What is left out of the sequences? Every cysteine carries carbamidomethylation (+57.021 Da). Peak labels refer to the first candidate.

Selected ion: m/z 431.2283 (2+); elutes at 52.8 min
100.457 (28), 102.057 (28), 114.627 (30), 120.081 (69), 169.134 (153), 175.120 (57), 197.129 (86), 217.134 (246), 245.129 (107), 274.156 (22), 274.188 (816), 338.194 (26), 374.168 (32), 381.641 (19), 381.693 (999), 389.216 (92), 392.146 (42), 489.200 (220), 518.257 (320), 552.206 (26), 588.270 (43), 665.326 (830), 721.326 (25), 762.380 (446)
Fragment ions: y1 at 175.120, y2 at 274.188, y3 at 389.216, y4 at 518.257, y5 at 665.326, y6 at 762.380, y6²⁺ at 381.693, b2 at 197.129, b5 at 588.270, a2 at 169.134, internal-PF-CO at 217.134, internal-PF at 245.129, internal-FED at 392.146, internal-PFED at 489.200, imm. E at 102.057, imm. F at 120.081
Top candidate: VPFEDVR (very strong, 99%)
Modified residues: none; Calculated monoisotopic mass: 860.4392 Da; Intensity explained: 96%; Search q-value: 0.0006; Observed mass: 860.442 Da

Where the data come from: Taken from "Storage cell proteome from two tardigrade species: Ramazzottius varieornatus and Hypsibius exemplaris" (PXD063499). The study covers Ramazzottius varieornatus and Hypsibius exemplaris. Experimental condition: material: storage cells; treatment: starved 48 h. Protease used: trypsin. The peptide ions were fragmented by HCD; the mass spectrometer was Orbitrap Exploris 480.